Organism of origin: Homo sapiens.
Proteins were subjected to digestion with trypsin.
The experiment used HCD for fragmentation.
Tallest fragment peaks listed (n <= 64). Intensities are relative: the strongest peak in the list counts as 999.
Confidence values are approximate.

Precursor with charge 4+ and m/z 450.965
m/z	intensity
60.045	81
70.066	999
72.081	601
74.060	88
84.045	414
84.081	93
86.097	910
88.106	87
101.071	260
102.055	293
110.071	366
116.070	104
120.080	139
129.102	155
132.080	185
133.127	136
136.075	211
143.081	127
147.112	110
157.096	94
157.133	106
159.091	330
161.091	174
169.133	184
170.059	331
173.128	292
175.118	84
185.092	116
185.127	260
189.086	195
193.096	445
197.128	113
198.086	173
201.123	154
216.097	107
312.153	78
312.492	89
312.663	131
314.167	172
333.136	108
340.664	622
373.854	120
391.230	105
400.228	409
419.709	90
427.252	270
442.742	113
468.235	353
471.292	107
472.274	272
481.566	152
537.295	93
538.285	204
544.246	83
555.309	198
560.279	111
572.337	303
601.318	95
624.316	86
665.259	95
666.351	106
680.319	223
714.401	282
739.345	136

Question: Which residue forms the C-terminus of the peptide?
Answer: Arginine, i.e. R.

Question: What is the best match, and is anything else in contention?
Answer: WATHGEPSPVN(deam)SHPQR (confidence 0.99)

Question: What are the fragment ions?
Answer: {"imm S": 60.045, "imm P": 70.066, "imm V": 72.081, "imm T": 74.060, "imm E-H2O": 84.045, "imm Q": 101.071, "imm E": 102.055, "imm H": 110.071, "imm W": 159.091, "y1": 175.118, "int PVN(deam)": 312.153, "y8 3+": 312.492, "y5 2+": 312.663, "y10 3+": 373.854, "y3": 400.228, "y7 2+": 419.709, "y8 2+": 468.235, "y13 3+": 481.566, "y10 2+": 560.279, "y5": 624.316, "y6": 739.345}